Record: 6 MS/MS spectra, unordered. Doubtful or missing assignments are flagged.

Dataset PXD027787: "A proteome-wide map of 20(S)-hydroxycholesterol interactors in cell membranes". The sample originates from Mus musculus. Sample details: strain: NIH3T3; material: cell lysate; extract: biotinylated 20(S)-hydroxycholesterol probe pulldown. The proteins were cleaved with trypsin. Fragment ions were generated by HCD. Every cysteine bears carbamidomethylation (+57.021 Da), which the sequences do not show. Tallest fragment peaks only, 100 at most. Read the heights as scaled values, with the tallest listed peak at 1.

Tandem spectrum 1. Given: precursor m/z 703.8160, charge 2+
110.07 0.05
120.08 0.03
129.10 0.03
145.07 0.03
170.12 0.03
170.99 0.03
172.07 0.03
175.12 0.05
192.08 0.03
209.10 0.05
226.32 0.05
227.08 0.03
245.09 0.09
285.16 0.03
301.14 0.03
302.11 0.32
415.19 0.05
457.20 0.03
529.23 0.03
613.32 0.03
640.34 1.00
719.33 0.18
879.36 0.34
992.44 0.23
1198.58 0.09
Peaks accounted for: 172.07 [internal NG] | 175.12 [y1] | 227.08 [b2-H2O] | 245.09 [b2] | 285.16 [internal NGL] | 302.11 [b3] | 415.19 [b4] | 719.33 [y7] | 879.36 [y8] | 992.44 [y9]
Peptide call: [+43.0058]-SNGLICGGNGVCR, probability 85%; alternatively anything else, probability 15%
Theoretical neutral mass: 1405.6191 Da
Cleavages seen: 6 of 12
Protein match: Integrin beta-1 (Itgb1, P09055)
Position in protein: 563-575
Observed mass: 1405.617 Da

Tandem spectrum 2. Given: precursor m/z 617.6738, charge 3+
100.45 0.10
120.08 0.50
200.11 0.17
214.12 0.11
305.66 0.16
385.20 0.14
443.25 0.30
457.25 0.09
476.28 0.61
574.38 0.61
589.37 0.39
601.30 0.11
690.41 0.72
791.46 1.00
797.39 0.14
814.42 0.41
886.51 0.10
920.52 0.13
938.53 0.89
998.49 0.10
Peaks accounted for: 120.08 [immonium F] | 200.11 [b1] | 214.12 [internal VN] | 457.25 [b8++] | 476.28 [y4] | 589.37 [y5] | 601.30 [b5] | 690.41 [y6] | 791.46 [y7] | 797.39 [b7-NH3] | 814.42 [b7] | 920.52 [y8-H2O] | 938.53 [y8]
Peptide call: [+43.0058]-RKGTDVNVFTTILTSR, probability 80%; alternatively anything else, probability 20%
Observed mass: 1850.000 Da

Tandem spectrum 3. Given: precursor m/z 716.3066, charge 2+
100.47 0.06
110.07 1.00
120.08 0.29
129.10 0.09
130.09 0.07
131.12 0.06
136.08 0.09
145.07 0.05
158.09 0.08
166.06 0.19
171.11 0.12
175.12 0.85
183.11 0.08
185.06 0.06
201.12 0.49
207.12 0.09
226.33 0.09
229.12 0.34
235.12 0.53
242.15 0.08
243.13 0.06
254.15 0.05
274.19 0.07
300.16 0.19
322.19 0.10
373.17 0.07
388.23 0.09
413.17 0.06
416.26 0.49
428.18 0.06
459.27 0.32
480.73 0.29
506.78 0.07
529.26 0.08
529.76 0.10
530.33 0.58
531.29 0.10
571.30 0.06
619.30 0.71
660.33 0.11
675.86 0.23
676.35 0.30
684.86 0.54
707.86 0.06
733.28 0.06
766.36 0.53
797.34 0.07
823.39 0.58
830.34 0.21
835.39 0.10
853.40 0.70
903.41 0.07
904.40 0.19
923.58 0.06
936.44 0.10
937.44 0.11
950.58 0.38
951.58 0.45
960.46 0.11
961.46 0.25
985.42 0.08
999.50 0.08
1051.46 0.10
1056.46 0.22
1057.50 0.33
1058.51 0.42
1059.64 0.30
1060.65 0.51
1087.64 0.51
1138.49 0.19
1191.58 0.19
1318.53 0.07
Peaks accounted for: 120.08 [immonium F] | 158.09 [y1-NH3] | 175.12 [y1] | 201.12 [a2] | 229.12 [b2] | 274.19 [y2] | 388.23 [y3] | 413.17 [b4-H2O] | 459.27 [y4] | 619.30 [y5] | 766.36 [y6] | 835.39 [y7-H2O] | 853.40 [y7] | 936.44 [y8-CH4SO] | 937.44 [y8-CH4SO 13C] | 1051.46 [y9-CH4SO] | 1138.49 [y10-CH4SO]
Peptide call: LDSDM[+15.9949]SFCANVR as its M+1 isotope, probability 99%
Theoretical neutral mass: 1429.5966 Da
Cleavages seen: 8 of 11
Observed mass: 1430.599 Da (M+1 peak)

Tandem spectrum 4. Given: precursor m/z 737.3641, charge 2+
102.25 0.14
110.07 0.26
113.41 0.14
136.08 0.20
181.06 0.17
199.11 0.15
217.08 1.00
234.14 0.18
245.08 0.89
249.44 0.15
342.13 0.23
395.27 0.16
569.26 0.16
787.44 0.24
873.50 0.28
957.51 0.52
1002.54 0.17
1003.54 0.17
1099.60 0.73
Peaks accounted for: 217.08 [a2] | 234.14 [y2] | 245.08 [b2] | 342.13 [internal PED] | 569.26 [internal PEDIN] | 873.50 [y8] | 1002.54 [y9] | 1003.54 [y9 13C] | 1099.60 [y10]
Peptide call: DEEPEDINIAISK as its M+1 isotope, probability 90%
Theoretical neutral mass: 1471.7042 Da
Cleavages seen: 5 of 12
Observed mass: 1472.714 Da (M+1 peak)

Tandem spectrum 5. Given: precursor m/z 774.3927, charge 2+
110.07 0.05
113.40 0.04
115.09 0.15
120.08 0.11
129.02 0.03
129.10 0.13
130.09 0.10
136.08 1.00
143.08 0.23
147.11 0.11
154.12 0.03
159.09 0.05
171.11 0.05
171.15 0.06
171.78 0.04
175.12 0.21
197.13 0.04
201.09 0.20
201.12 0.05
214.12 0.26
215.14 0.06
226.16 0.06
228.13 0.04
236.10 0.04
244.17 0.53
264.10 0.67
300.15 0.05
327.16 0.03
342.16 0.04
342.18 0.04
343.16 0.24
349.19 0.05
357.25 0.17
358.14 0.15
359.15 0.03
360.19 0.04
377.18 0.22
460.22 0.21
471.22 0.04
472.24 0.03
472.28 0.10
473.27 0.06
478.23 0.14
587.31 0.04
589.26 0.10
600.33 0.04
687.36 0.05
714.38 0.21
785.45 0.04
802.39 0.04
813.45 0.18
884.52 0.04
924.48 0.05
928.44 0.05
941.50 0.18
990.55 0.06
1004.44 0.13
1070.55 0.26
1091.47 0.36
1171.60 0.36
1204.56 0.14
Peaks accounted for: 129.10 [y1-H2O] | 130.09 [y1-NH3] | 136.08 [immonium Y] | 147.11 [y1] | 197.13 [internal LT-H2O] | 214.12 [internal VN] | 215.14 [internal LT] | 226.16 [y2-H2O] | 228.13 [internal QV] | 236.10 [a2] | 244.17 [y2] | 264.10 [b2] | 342.18 [internal QVN] | 349.19 [a3] | 357.25 [y3] | 358.14 [internal NQD] | 359.15 [internal TEQ] | 377.18 [b3] | 460.22 [b4-H2O] | 471.22 [internal EQVN] | 472.24 [internal LTEQ] | 472.28 [y4] | 478.23 [b4] | 589.26 [b5-H2O] | 600.33 [y5] | 714.38 [y6] | 813.45 [y7] | 924.48 [y8-NH3] | 941.50 [y8] | 1070.55 [y9] | 1171.60 [y10]
Peptide call: [+43.0058]-GYLTEQVNQDLPK, probability 85%; alternatively anything else, probability 15%
Theoretical neutral mass: 1546.7627 Da
Cleavages seen: 11 of 12
Protein match: Phosphoenolpyruvate carboxykinase [GTP], mitochondrial (Pck2, Q8BH04)
Position in protein: 612-624
Observed mass: 1546.771 Da

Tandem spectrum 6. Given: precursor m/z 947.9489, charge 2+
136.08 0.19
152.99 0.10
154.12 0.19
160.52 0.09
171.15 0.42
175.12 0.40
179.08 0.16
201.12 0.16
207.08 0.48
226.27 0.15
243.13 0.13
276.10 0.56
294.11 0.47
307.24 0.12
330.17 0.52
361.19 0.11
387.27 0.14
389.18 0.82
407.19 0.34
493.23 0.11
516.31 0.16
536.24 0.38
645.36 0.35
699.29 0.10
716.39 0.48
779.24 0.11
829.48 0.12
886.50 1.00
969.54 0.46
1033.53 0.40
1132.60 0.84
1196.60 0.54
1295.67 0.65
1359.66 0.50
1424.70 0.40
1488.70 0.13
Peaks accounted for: 136.08 [immonium Y] | 175.12 [y1] | 179.08 [a1] | 201.12 [internal SL] | 207.08 [b1] | 243.13 [internal LE] | 276.10 [b2-H2O] | 294.11 [b2] | 330.17 [internal SLE] | 387.27 [y3] | 389.18 [b3-H2O] | 407.19 [b3] | 493.23 [internal SLEY] | 516.31 [y4] | 536.24 [b4] | 645.36 [y5] | 699.29 [b5] | 716.39 [y6] | 829.48 [y7] | 886.50 [y8] | 969.54 [y9-CH4SO] | 1033.53 [y9] | 1132.60 [y10-CH4SO] | 1196.60 [y10] | 1359.66 [y11] | 1424.70 [y12-CH4SO] | 1488.70 [y12]
Peptide call: [+43.0058]-YSLEYYM[+15.9949]GLAEELVR, probability 90%
Theoretical neutral mass: 1893.8819 Da
Cleavages seen: 13 of 14
Observed mass: 1893.883 Da